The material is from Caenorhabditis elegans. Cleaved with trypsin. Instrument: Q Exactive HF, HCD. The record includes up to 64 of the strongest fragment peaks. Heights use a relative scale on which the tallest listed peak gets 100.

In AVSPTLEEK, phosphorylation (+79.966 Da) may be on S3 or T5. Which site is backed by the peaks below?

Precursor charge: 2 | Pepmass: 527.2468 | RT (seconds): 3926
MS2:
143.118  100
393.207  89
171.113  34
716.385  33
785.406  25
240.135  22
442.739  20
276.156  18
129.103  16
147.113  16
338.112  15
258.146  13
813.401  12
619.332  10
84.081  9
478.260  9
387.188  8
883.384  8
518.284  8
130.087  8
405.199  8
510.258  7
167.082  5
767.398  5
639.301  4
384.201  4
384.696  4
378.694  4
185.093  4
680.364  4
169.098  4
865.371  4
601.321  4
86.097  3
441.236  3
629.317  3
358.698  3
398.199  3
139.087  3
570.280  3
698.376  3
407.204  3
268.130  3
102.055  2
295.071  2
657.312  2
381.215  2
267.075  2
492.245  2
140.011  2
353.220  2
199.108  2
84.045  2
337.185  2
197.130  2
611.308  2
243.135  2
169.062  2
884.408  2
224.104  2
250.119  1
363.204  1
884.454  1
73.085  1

Localized to S3: AVS[Phospho]PTLEEK. There is a fit between b3 at 338.112, y5 at 619.332 and y6 at 716.385 and S3, and none between b3 at 338.112, y5 at 619.332 and y6 at 716.385 and T5.

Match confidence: 0.99
Marked peaks: 84.045 -> Imm-E-H2O; 84.081 -> Imm-K-NH3; 86.097 -> Imm-L/I; 102.055 -> Imm-E; 129.103 -> y1-H2O; 130.087 -> y1-NH3; 143.118 -> a2; 147.113 -> y1; 171.113 -> b2; 199.108 -> internal-PT; 240.135 -> b3-H3PO4; 243.135 -> internal-LE; 258.146 -> y2-H2O; 267.075 -> internal-VS[Phospho]; 276.156 -> y2; 337.185 -> b4-H3PO4; 338.112 -> b3; 358.698 -> y6^2; 387.188 -> y3-H2O; 393.207 -> y7-H3PO4^2; 405.199 -> y3; 441.236 -> internal-PTLE; 442.739 -> y8-H3PO4^2; 478.260 -> precursor-H3PO4^2; 518.284 -> y4; 570.280 -> internal-PTLEE; 601.321 -> y5-H2O; 619.332 -> y5; 680.364 -> b7-H3PO4; 698.376 -> y6-H2O; 716.385 -> y6; 785.406 -> y7-H3PO4; 865.371 -> y7-H2O; 883.384 -> y7